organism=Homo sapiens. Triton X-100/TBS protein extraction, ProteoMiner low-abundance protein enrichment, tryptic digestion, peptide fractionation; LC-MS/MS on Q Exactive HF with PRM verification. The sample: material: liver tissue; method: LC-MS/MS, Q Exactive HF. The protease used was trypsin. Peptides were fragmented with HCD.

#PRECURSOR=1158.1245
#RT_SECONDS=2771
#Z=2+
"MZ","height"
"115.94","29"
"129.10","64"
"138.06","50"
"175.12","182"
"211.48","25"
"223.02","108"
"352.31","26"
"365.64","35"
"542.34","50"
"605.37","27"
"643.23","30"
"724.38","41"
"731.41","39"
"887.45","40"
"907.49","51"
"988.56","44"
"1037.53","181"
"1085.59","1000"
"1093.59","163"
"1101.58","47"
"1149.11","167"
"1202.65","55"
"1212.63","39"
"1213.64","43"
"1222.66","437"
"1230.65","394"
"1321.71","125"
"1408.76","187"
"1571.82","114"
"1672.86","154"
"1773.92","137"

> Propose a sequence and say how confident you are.
1) LKGSGVTTYSVHPGTVQSELVR (very strong, 99%)

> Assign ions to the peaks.
y1 175.12; b6 542.34; y6 731.41; y16^2 887.45; b9 907.49; y9 988.56; y20^2 1037.53; y10 1085.59; b11 1093.59; y21^2 1101.58; precursor-18^2 1149.11; a12 1202.65; b12-18 1212.63; b12-17 1213.64; y11 1222.66; b12 1230.65; y12 1321.71; y13 1408.76; y14 1571.82; y15 1672.86; y16 1773.92

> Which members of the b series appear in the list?
b6, b9, b11 and b12.

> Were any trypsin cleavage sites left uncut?
The enzyme failed to cut after K2, giving a count of 1.